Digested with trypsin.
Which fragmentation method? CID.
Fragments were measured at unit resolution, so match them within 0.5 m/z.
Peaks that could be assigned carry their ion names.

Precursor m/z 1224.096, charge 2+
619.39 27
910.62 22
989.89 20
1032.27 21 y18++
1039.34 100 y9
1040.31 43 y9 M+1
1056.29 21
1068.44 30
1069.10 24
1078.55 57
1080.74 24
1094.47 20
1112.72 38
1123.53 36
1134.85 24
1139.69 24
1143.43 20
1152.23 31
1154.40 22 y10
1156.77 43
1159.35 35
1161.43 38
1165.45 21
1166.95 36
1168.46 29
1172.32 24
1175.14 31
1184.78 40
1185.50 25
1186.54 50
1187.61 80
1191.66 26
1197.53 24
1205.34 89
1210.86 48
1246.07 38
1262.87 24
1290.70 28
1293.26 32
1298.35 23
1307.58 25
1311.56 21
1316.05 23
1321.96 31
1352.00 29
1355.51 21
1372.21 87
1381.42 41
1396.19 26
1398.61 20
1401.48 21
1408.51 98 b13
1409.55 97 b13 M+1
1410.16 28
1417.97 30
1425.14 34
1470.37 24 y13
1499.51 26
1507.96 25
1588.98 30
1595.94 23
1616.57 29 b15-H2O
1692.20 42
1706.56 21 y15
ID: VVNAPIFHVNSDDPEAVMYVCK
Conf.: speculative, 25%
Runners-up: -
Observed mass: 2446.177 Da